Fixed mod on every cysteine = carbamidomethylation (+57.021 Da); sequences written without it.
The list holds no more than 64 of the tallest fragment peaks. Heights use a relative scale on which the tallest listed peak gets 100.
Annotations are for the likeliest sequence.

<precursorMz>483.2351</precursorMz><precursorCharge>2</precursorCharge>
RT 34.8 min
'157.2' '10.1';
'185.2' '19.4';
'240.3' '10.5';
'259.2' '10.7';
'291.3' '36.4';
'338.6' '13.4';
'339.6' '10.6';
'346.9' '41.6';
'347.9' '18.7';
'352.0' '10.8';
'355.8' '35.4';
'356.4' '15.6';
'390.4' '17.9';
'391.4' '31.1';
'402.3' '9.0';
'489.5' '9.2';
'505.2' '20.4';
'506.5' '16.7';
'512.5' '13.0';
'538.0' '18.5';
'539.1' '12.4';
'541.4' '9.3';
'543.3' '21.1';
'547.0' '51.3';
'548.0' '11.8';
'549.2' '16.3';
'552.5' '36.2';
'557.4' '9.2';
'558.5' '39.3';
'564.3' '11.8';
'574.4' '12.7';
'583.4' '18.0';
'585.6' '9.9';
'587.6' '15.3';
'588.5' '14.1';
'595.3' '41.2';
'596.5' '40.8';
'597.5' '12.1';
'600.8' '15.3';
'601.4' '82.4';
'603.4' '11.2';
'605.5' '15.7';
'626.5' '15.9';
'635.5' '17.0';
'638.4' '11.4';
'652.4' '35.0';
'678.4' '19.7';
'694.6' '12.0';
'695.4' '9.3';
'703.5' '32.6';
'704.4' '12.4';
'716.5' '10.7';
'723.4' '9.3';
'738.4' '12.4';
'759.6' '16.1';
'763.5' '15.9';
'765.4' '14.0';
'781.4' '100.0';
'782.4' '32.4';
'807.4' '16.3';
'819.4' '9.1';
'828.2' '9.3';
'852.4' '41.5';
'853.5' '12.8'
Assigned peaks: 157.2 (a2) | 185.2 (b2) | 291.3 (y3) | 390.4 (y4) | 391.4 (y7++) | 505.2 (y5) | 652.4 (y6) | 763.5 (y7-H2O) | 781.4 (y7) | 782.4 (y7 isotope) | 819.4 (b8) | 852.4 (y8) | 853.5 (y8 isotope)
First choice: LAEM(+15.99)DVSGK
ID confidence: almost certain, 99%
Mods: oxidation on M4 | Chemical formula: C39H68N10O16S | Precursor mass error: +2.2 ppm | Intensity explained: 28% | Measured neutral mass: 964.456 Da | Order not shown by the fragments: S7-G8

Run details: Sample details: organism: Bdellovibrio bacteriovorus; material: cells; extract: sucrose gradient top fraction (soluble cytosolic proteins); method: LTQ Orbitrap Velos, CID, 120 min stepped gradient. Protein cleavage by trypsin. MS/MS fragmentation: CID. Fragment masses are of low resolution, good to about 0.5 m/z.